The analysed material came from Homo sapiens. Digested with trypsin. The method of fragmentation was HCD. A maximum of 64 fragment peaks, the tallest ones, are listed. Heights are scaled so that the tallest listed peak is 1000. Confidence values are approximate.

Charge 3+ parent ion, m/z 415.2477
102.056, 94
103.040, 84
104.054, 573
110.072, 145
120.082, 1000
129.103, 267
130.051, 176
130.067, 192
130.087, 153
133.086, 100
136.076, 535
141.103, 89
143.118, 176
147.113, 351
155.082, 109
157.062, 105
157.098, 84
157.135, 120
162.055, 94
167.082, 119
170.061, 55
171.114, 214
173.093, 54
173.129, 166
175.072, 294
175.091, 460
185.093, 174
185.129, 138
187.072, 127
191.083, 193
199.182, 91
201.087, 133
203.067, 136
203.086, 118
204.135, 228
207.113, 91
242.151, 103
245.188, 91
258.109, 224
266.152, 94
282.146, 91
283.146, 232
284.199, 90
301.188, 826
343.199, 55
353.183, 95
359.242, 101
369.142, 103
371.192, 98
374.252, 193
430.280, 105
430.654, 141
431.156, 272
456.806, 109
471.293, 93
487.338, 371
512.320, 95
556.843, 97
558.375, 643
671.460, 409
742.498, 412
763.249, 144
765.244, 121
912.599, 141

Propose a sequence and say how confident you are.
MAEGLALALARK, 99%

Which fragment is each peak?
immonium E = 102.056, immonium M = 104.054, y1-H2O = 129.103, y1-NH3 = 130.087, y1 = 147.113, a2 = 175.091, b2 = 203.086, int GLA = 242.151, int AEG = 258.109, int AEGL = 371.192, y3 = 374.252, y9 2+ = 456.806, y4 = 487.338, y10-H2O 2+ = 512.320, y11 2+ = 556.843, y5 = 558.375, y6 = 671.460, y7 = 742.498, y9 = 912.599

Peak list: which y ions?
y1, y3, y4, y5, y6, y7, y9 and y11.

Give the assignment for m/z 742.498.
Identity of m/z 742.498: y7 - the last 7 residues (ALALARK), charge 1+.